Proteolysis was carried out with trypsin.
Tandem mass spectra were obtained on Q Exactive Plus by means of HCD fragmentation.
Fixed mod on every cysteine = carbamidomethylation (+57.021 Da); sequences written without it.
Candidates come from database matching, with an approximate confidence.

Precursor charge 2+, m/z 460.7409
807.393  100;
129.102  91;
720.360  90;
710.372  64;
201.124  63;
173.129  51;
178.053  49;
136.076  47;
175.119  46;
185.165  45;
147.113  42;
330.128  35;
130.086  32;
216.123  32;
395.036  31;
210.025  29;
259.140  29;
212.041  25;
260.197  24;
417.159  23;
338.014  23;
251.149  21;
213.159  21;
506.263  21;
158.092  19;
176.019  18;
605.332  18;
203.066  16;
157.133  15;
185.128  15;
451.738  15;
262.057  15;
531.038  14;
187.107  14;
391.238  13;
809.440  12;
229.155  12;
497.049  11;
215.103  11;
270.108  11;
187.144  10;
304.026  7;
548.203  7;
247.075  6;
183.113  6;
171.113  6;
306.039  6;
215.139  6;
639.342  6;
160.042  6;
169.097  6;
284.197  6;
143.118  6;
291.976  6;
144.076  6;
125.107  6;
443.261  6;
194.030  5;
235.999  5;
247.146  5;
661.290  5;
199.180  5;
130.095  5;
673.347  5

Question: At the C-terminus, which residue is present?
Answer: That is lysine (K).

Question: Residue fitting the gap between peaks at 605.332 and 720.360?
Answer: The gap is 115.028, which matches aspartate (D), residue mass 115.027.

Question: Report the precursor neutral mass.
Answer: Subtract 1.00728 from the m/z and multiply the result by 2: 919.467 Da.

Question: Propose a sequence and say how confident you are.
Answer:
* LSDVDMIK | 99%

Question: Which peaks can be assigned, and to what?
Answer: y1-H2O at 129.102, y1-NH3 at 130.086, y1 at 147.113, a2 at 173.129, b2-H2O at 183.113, b2 at 201.124, y2 at 260.197, int. DVD at 330.128, y3 at 391.238, int. SDVD at 417.159, p-H2O++ at 451.738, y4 at 506.263, y5 at 605.332, b6 at 661.290, y6 at 720.360, y7 at 807.393

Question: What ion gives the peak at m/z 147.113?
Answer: Peak m/z 147.113 -> y1: the last residue (K), charge 1+.

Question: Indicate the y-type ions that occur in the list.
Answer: y1, y2, y3, y4, y5, y6 and y7.

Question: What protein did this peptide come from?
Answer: Inosine-5'-monophosphate dehydrogenase (impdh, Q54QQ0), residues 133 to 140.

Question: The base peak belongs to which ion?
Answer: m/z 807.393 is identified as y7, representing the last 7 residues (SDVDMIK), charge 1+.